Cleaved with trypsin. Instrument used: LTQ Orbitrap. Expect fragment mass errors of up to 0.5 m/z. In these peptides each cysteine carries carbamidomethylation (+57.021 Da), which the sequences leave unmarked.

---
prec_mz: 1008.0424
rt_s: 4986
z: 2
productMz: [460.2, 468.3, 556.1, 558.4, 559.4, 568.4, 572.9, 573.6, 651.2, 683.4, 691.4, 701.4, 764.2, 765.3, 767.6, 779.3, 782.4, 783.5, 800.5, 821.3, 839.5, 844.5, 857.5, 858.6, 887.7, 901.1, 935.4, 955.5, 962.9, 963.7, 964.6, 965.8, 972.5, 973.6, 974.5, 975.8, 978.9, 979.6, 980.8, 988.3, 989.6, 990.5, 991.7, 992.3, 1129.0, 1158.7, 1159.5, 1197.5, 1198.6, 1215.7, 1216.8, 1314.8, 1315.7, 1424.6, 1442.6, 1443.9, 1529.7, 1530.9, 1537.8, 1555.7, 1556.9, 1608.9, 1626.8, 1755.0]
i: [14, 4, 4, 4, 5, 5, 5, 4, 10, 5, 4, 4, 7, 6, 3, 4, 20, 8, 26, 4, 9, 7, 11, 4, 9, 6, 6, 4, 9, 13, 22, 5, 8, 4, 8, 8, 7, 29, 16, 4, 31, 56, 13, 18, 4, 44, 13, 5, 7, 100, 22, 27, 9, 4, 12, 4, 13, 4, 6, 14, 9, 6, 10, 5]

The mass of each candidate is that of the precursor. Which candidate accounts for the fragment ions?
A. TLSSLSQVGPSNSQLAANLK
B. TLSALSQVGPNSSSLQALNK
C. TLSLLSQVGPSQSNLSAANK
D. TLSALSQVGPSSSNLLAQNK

D, namely TLSALSQVGPSSSNLLAQNK. The number of matched b and y ions is 4 for A, 12 for B, 5 for C and 18 for D.

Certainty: 0.99
What each peak is: 460.2 y4 | 468.3 b5-H2O | 683.4 b7-H2O | 701.4 b7 | 782.4 b8-H2O or y7-H2O | 800.5 y7 or b8 | 839.5 b9-H2O | 857.5 b9 | 858.6 b9 13C | 887.7 y8 | 901.1 y18(2+) | 974.5 y9 | 1158.7 y11 | 1159.5 y11 13C | 1215.7 y12 | 1216.8 y12 13C | 1314.8 y13 | 1315.7 y13 13C | 1442.6 y14 or b15 | 1529.7 y15 | 1537.8 b16-H2O | 1555.7 b16 | 1608.9 b17-H2O | 1626.8 b17 | 1755.0 b18